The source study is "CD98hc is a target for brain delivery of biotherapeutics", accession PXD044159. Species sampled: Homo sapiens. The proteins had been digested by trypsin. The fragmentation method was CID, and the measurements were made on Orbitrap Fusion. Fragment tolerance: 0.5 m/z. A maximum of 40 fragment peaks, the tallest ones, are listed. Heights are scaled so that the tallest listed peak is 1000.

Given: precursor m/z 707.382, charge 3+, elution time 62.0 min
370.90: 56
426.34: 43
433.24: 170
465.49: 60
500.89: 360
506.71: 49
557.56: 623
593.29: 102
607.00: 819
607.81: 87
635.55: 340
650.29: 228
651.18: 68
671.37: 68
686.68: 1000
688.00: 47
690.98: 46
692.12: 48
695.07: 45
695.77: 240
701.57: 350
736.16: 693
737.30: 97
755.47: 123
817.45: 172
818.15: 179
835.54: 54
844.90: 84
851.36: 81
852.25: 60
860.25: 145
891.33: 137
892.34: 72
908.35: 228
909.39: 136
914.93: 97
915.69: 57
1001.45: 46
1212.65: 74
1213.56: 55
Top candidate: (tmt)-VQSGQTVALVGNSGC(cam)GK(tmt)
Confidence: 0.90
Runners-up: none
Modified residues: a TMT 6/10/11-plex tag on the N-terminus, carbamidomethylation on C15 and a TMT 6/10/11-plex tag on K17; Molecular formula: C83[13C]8H156N24[15N]2O29S; Monoisotopic mass: 2119.1461 Da; Bonds covered: 8 of 16; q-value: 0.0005; From protein: ATP-dependent translocase ABCB1 (ABCB1, P08183); Protein positions: 417-433; Species: Homo sapiens; Precursor neutral mass: 2119.124 Da
Fragment ions:
- y6^2, 426.34
- y2, 433.24
- b8^2, 500.89
- b9^2, 557.56
- y3, 593.29
- b10^2, 607.00
- b11^2, 635.55
- y4, 650.29
- y4+i, 651.18
- precursor-18^3, 701.57
- b13^2, 736.16
- y5, 737.30
- b14-18^2, 755.47
- b15-18^2, 835.54
- b15^2, 844.90
- y6, 851.36
- y7-17, 891.33
- y7-17+i, 892.34
- y7, 908.35
- y7+i, 909.39
- b10, 1212.65
- b10+i, 1213.56